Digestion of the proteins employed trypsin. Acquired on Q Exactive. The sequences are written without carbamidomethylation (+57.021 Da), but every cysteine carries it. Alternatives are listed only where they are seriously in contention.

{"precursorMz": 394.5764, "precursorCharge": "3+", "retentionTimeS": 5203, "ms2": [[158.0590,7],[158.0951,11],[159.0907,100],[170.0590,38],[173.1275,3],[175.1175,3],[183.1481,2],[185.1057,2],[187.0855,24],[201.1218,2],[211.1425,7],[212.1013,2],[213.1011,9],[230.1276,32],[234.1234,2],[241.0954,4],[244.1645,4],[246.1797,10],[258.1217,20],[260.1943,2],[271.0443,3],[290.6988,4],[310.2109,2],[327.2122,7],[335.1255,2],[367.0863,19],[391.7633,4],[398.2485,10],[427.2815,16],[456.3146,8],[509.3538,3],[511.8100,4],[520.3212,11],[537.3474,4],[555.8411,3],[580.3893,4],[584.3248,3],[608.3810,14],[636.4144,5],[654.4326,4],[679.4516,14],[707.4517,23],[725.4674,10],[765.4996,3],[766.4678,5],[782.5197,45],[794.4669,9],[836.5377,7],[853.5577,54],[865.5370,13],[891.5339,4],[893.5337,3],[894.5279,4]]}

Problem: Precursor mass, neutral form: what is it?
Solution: The m/z less the proton mass (1.00728), all multiplied by 3, is 1180.707 Da.

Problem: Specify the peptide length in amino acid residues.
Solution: 11 amino acid residues.

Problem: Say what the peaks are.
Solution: 159.0907 (immonium W), 183.1481 (int PL-CO), 211.1425 (int PL), 230.1276 (int AW-CO), 246.1797 (y2), 258.1217 (int AW), 310.2109 (int PLV), 327.2122 (int GLR), 391.7633 (y7^2+), 398.2485 (int AGLR), 427.2815 (y8^2+), 456.3146 (y4), 511.8100 (y9-NH3^2+), 520.3212 (y9^2+), 555.8411 (y10^2+), 765.4996 (y7-NH3), 782.5197 (y7), 836.5377 (y8-NH3), 853.5577 (y8)

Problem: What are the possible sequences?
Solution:
- AAWAGLRPLVK (0.99)